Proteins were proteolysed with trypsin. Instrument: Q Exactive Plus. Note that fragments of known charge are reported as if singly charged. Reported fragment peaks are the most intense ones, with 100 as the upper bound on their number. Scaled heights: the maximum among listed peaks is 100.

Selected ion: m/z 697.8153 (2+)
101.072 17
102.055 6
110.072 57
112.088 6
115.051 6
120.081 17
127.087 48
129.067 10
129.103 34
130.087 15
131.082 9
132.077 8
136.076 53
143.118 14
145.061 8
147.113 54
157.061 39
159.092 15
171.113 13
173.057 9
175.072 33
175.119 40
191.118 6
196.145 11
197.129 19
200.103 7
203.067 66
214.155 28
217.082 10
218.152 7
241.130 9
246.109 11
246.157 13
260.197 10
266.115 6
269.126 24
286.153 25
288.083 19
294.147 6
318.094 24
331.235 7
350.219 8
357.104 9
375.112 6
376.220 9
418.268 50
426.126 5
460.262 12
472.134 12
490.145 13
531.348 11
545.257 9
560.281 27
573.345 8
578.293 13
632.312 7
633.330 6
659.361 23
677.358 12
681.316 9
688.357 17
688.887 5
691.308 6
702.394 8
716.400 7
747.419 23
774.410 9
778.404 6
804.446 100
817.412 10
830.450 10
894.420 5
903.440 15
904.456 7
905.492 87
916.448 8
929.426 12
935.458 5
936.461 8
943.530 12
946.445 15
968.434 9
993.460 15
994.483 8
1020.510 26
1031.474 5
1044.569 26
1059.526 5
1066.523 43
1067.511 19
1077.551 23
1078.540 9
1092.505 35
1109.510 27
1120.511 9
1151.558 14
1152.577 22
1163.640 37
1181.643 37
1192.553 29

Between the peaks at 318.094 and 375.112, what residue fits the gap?
Between the peaks lies a gap of 57.018, matching glycine (G), for which the residue mass is 57.021.

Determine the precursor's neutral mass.
The m/z less the proton mass (1.00728), all multiplied by 2, is 1393.616 Da.

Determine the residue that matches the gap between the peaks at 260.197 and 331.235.
The residue mass of alanine (A) is 71.037, which matches the gap of 71.038.

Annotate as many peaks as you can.
147.113: y1 +K; 260.197: y2 +I; 331.235: y3 +A; 418.268: y4 +S; 531.348: y5 +I; 747.419: y7 +SE; 804.446: y8 +G; 905.492: y9 +T; 1020.510: y10 +D; 1077.551: y11 +G; 1192.553: y12 +D; 203.067: b2 +SD; 318.094: b3 +D; 375.112: b4 +G; 490.145: b5 +D; 129.103: y1-H2O; 130.087: y1-NH3; 1059.526: y11-H2O; 357.104: b4-H2O; 472.134: b5-H2O; 175.072: a2; 246.109: int. TGS; 288.083: int. DDG; 102.055: immonium E

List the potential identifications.
* SDDGDTGSEISAIK (99%)

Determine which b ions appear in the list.
b2, b3, b4 and b5.